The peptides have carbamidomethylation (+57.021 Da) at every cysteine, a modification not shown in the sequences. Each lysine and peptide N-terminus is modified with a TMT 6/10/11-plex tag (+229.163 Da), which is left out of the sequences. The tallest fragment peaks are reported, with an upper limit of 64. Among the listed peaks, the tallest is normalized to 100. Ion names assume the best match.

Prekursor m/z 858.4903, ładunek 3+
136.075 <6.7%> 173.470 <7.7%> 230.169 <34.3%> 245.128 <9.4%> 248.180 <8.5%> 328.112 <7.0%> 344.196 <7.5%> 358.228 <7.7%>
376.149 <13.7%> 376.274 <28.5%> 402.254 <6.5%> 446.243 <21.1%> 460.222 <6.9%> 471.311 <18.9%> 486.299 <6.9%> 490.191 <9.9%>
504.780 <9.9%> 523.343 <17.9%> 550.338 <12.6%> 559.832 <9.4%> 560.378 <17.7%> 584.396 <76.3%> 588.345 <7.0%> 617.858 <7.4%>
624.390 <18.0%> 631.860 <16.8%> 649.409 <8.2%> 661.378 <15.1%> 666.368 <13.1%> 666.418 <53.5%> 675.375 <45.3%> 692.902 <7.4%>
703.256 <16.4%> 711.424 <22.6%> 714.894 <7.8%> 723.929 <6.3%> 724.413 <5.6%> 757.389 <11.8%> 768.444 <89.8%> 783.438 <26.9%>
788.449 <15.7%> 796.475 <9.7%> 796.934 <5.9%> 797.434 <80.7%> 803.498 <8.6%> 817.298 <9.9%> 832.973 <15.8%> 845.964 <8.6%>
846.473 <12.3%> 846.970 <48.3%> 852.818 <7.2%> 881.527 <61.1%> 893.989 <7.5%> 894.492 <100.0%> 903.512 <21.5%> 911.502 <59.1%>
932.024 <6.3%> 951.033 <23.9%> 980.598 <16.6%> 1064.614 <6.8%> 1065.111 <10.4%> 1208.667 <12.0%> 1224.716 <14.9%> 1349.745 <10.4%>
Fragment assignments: y1 at 376.274 | y2 at 523.343 | y3 at 624.390 | y4 at 711.424 | y5 at 768.444 | y6 at 881.527 | y7 at 980.598 | y9 at 1224.716 | y16 2+ at 1064.614 | b2 at 446.243 | b3 at 803.498 | b3 2+ at 402.254 | b5 2+ at 486.299 | b6 2+ at 559.832 | b7 2+ at 588.345 | b8 2+ at 631.860 | b9 at 1349.745 | b9 2+ at 675.375 | b11 2+ at 797.434 | b12 2+ at 846.970 | b13 2+ at 903.512 | b14 2+ at 932.024 | b9-H2O 2+ at 666.368 | b10-H2O 2+ at 714.894 | parent-NH3 3+ at 852.818 | int PF at 245.128 | int PFV at 344.196 | whole tag at 230.169 | y16 2+ 13C at 1065.111
ID: TDKPAFGSSPFVLGSTFK [99%]
Modifications: only the fixed ones
Elemental formula: C112[13C]12H192N23[15N]3O32
Calculated monoisotopic mass: 2572.4510 Da
Precursor mass error: -0.7 ppm
Bond coverage: 14 of 17
Protein: Nucleoporin NUP159 (NUP159, G0SBS8)
Location: 641-658
Residues whose order the peaks leave open: T1-D2, P4-A5, P10-F11

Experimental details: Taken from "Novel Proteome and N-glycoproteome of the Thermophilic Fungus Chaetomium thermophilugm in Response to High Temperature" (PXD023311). The sample material stems from Thermochaetoides thermophila. Conditions of this sample: strain: CGMCC 3.17990; material: mycelium; medium: CCM medium; time: 3 days growth; temperature: 30, 50 and 55 °C mixed in one TMT set; fraction: 8. Digestion was done with trypsin. Peptides were fragmented with HCD and the spectra were recorded on Q Exactive Plus.